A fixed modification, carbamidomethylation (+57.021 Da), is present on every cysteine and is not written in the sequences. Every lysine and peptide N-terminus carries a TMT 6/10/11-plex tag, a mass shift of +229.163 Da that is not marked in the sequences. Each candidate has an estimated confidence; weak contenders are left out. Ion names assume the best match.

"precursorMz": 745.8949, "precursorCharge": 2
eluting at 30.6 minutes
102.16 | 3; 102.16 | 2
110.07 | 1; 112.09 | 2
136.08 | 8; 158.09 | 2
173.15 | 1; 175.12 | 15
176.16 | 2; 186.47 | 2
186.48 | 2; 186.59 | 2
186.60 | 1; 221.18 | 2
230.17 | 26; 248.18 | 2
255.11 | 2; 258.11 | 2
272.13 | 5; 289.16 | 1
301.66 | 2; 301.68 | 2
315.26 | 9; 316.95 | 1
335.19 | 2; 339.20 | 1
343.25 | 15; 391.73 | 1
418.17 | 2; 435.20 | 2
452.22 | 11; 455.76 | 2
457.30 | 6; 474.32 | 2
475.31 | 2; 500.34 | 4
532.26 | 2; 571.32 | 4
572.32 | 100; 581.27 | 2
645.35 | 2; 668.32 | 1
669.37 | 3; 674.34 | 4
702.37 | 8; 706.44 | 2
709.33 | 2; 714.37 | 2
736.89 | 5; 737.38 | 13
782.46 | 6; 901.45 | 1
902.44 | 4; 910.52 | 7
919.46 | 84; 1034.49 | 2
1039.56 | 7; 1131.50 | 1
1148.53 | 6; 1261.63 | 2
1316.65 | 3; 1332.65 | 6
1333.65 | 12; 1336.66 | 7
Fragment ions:
  175.12 y(1) +R
  289.16 y(2) +N
  452.22 y(3) +Y
  581.27 y(4) +E
  709.33 y(5) +Q
  919.46 y(7) +PL
  1034.49 y(8) +D
  1148.53 y(9) +N
  343.25 b(1) +I
  457.30 b(2) +N
  572.32 b(3) +D
  669.37 b(4) +P
  782.46 b(5) +L
  910.52 b(6) +Q
  1039.56 b(7) +E
  158.09 y(1)-NH3
  272.13 y(2)-NH3
  435.20 y(3)-NH3
  901.45 y(7)-H2O
  902.44 y(7)-NH3
  1131.50 y(9)-NH3
  315.26 a(1)
  736.89 p-H2O++
  737.38 p-NH3++
  258.11 internal QE
  339.20 internal PLQ
  112.09 R-NH3 immonium
  136.08 Y immonium
  230.17 cleaved tag
Assignment: INDPLQEYNR (confidence 0.99)
Modifications: only the fixed ones | Chemical formula: C62[13C]4H104N17[15N]O21 | Precursor mass error: +1.6 ppm | Bonds covered: 9 of 9 | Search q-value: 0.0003 | Protein match: RelA/SpoT domain-containing protein (E8L03_09400, A0ABX6NEV4) | Location: 387-396 | Organism: Oceanidesulfovibrio marinus | Measured neutral mass: 1489.775 Da | Residues whose order the peaks leave open: none

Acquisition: The biological material was derived from Oceanidesulfovibrio marinus. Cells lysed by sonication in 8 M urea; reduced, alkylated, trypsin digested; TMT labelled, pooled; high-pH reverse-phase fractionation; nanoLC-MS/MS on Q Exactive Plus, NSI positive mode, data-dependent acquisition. Sample conditions: run type: fraction series; strain: CS1; material: cells. The proteins underwent trypsin digestion. Note that the data were acquired on Q Exactive Plus with HCD fragmentation.